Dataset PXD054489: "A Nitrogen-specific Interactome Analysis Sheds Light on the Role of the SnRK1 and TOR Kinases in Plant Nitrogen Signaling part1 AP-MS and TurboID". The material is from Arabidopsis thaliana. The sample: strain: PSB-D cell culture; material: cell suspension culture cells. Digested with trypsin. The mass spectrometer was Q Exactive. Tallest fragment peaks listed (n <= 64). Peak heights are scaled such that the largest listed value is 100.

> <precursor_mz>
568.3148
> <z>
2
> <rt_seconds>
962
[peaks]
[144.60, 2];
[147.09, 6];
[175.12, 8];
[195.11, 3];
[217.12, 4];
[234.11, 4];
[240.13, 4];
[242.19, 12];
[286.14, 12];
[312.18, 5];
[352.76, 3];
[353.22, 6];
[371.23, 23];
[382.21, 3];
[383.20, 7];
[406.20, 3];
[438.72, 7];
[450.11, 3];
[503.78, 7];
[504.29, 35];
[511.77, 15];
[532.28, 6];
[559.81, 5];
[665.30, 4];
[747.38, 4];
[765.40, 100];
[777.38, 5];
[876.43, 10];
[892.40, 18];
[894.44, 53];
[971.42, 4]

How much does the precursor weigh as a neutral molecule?
It is 1134.615 Da, since (m/z − 1.00728) × 2 gives that value.

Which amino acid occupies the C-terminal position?
It is arginine (R).

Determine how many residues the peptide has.
Number of residues: 9.

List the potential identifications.
IKEPNEIHR
Confidence: very strong, 99%
Could also be: -

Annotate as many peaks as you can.
y1 (175.12), b2 (242.19), y2 (312.18), b3-18 (353.22), b3 (371.23), y6^2 (383.20), y7-18^2 (438.72), y8^2 (511.77), precursor-17^2 (559.81), y6-18 (747.38), y6 (765.40), y7-18 (876.43), y7 (894.44)

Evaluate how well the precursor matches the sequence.
A theoretical m/z of 568.3146 puts the error at +0.4 ppm.